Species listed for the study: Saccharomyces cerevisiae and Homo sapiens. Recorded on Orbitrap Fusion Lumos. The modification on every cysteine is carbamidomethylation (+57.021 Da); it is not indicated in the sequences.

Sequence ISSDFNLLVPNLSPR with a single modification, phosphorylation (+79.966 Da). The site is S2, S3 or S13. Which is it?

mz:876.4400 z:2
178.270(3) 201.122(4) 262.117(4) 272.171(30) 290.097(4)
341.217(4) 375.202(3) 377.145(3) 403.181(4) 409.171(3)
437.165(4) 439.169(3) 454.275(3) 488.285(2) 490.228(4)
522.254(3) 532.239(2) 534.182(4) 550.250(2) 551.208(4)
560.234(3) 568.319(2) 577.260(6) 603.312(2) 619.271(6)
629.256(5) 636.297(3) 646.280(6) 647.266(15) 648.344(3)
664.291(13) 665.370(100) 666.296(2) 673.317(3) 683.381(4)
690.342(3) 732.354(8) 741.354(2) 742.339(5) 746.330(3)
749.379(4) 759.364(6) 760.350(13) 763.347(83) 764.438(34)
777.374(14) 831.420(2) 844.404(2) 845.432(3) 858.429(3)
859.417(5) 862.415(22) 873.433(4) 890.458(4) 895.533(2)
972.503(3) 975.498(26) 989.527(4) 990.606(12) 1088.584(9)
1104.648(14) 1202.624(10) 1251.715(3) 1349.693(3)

The peptide is ISSDFNLLVPNLS(ph)PR, with the modification on S13. On the basis of y(6) at 763.347, y(7) at 862.415 and y(8) at 975.498, the site that fits is S13, not S3. S13 accounts for y(6) at 763.347, y(7) at 862.415 and y(8) at 975.498, which S2 cannot do.

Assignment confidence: high
Fragment matches:
201.122 → b(2)
262.117 → int(FN)
272.171 → y(2)
290.097 → int(SSD)
341.217 → int(NLL)
375.202 → int(FNL)
377.145 → int(DFN)
403.181 → b(4)
437.165 → int(SSDF)
439.169 → y(3)
454.275 → y(4)-H3PO4
488.285 → int(FNLL)
490.228 → int(DFNL)
522.254 → a(5)
532.239 → b(5)-H2O
550.250 → b(5)
568.319 → y(5)-H3PO4
636.297 → a(6)
646.280 → b(6)-H2O
647.266 → b(6)-NH3
664.291 → b(6)
665.370 → y(6)-H3PO4
666.296 → y(5)
749.379 → a(7)
759.364 → b(7)-H2O
760.350 → b(7)-NH3
763.347 → y(6)
764.438 → y(7)-H3PO4
777.374 → b(7)
844.404 → y(7)-H2O
862.415 → y(7)
873.433 → b(8)-NH3
890.458 → b(8)
972.503 → b(9)-NH3
975.498 → y(8)
989.527 → b(9)
990.606 → y(9)-H3PO4
1088.584 → y(9)
1104.648 → y(10)-H3PO4
1202.624 → y(10)
1251.715 → y(11)-H3PO4
1349.693 → y(11)